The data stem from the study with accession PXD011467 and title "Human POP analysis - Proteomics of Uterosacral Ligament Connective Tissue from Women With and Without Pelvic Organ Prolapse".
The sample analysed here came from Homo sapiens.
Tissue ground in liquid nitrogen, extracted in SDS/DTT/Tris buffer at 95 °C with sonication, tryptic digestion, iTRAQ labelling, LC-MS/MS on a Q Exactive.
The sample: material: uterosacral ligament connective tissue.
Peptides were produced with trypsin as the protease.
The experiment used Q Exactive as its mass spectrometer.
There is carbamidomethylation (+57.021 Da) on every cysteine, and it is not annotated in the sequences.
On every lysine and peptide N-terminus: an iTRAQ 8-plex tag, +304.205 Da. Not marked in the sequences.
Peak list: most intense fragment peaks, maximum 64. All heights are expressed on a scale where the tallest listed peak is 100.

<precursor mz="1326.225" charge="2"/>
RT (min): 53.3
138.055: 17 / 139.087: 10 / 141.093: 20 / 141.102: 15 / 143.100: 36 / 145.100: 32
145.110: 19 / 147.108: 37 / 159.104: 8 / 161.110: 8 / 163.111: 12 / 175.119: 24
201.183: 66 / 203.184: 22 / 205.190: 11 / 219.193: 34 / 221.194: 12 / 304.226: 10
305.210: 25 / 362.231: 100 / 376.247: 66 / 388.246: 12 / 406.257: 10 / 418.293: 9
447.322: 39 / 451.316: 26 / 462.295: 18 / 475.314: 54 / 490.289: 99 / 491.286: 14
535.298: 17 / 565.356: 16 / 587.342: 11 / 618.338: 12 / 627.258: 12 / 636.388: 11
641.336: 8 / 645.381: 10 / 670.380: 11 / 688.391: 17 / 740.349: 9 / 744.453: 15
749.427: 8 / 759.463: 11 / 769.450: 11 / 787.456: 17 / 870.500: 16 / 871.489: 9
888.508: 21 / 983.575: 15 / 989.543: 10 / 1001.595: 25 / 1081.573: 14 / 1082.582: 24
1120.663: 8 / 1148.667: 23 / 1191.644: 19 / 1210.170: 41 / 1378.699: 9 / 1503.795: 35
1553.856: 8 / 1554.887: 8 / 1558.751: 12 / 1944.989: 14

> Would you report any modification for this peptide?
No, there is none to report.

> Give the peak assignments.
490.289	b(2)
376.247	b(1)
1503.795	y(11)
451.316	y(1)
305.210	cleaved tag
1001.595	b(7)
1148.667	b(8)
888.508	b(6)
462.295	a(2)
787.456	b(5)
688.391	b(4)
870.500	b(6)-H2O
565.356	y(2)
983.575	b(7)-H2O
1081.573	y(17)(2+)
627.258	internal PPSSEE
670.380	b(4)-H2O
636.388	y(3)
759.463	a(5)
769.450	b(5)-H2O
587.342	b(3)
989.543	y(6)-NH3
871.489	b(6)-NH3
1120.663	a(8)

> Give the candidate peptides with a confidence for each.
- ANPTVTLFPPSSEELQANK - 0.99